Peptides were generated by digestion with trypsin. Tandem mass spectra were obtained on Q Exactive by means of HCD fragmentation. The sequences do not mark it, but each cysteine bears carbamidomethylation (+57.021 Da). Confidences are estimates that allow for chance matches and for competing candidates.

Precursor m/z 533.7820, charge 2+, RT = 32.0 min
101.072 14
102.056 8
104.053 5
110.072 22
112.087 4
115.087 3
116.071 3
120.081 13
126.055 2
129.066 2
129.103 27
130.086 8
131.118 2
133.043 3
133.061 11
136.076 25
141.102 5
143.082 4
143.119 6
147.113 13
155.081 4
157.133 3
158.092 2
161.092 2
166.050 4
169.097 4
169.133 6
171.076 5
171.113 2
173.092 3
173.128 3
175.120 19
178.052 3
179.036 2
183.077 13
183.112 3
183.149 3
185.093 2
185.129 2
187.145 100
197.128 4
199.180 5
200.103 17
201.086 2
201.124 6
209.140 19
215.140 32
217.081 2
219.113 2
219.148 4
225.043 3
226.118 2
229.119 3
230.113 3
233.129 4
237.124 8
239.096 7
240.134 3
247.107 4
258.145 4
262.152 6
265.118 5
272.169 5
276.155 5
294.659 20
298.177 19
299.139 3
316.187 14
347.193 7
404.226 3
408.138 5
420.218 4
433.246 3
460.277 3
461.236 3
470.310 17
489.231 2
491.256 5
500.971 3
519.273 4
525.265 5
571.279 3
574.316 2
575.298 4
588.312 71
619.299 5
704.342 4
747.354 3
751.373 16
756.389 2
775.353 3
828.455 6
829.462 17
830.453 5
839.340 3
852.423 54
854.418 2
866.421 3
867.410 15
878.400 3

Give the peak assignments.
175.12 y1; 420.22 y4; 491.26 y5; 588.31 y6; 294.66 y6^2+; 751.37 y7; 852.42 y8; 215.14 b2; 316.19 b3; 158.09 y1-NH3; 571.28 y6-NH3; 197.13 b2-H2O; 298.18 b3-H2O; 461.24 b4-H2O; 187.15 a2; 525.27 prec-NH3^2+; 141.10 internal PA-CO; 169.10 internal PA; 237.12 internal TY-CO; 247.11 internal TY-H2O; 265.12 internal TY; 112.09 imm(R-NH3); 136.08 imm(Y)

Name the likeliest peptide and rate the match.
TITYPASTGR
Posterior probability: 99%
Not ruled out: -

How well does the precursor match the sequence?
Since the calculated m/z is 533.7800, the error works out to +3.7 ppm.

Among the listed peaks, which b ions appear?
b2 and b3.